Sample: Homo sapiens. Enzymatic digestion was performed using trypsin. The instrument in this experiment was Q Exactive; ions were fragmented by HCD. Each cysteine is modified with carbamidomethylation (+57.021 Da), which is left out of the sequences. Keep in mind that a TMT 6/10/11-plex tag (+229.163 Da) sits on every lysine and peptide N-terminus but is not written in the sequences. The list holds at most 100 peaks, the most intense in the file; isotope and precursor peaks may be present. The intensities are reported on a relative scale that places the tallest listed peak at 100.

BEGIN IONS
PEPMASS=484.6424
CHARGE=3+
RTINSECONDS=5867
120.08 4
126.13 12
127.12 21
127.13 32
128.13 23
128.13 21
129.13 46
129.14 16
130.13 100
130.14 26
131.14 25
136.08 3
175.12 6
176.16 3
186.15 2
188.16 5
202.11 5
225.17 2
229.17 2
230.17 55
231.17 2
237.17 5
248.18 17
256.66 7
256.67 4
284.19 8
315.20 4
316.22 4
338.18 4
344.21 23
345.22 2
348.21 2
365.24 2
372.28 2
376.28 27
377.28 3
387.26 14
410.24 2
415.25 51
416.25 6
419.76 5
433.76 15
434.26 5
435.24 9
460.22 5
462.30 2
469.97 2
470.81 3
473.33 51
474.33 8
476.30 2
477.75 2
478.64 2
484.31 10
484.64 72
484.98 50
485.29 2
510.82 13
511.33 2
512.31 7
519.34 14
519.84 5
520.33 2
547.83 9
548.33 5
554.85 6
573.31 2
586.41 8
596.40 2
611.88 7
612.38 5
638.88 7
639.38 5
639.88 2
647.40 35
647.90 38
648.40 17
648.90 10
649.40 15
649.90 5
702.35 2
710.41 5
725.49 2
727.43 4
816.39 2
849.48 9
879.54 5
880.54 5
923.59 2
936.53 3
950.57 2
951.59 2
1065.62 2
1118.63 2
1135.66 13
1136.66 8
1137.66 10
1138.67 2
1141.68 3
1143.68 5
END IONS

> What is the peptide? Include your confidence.
NAPPTRLPK
Conf.: 99%

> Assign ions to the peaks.
376.28 y1+ +K, 473.33 y2+ +P, 237.17 y2++, 586.41 y3+ +L, 470.81 y6++ +PTR, 519.34 y7++ +P, 554.85 y8++ +A, 344.21 b1+ +N, 415.25 b2+ +A, 512.31 b3+ +P, 710.41 b5+ +PT, 433.76 b6++ +R, 725.49 y4-NH3+, 923.59 y6-NH3+, 462.30 y6-NH3++, 510.82 y7-NH3++, 849.48 b6-NH3+, 316.22 a1+, 387.26 a2+, 478.64 precursor-H2O+++, 484.64 precursor+++, 230.17 tag ion, 126.13 reporter, 127.12 reporter, 127.13 reporter, 128.13 reporter, 128.13 reporter, 129.13 reporter, 129.14 reporter, 130.13 reporter, 130.14 reporter, 131.14 reporter, 231.17 tag ion M+1, 345.22 b1+ M+1, 377.28 y1+ M+1, 416.25 b2+ M+1, 434.26 b6++ M+1, 474.33 y2+ M+1, 484.98 precursor+++ M+1, 511.33 y7-NH3++ M+1, 519.84 y7++ M+1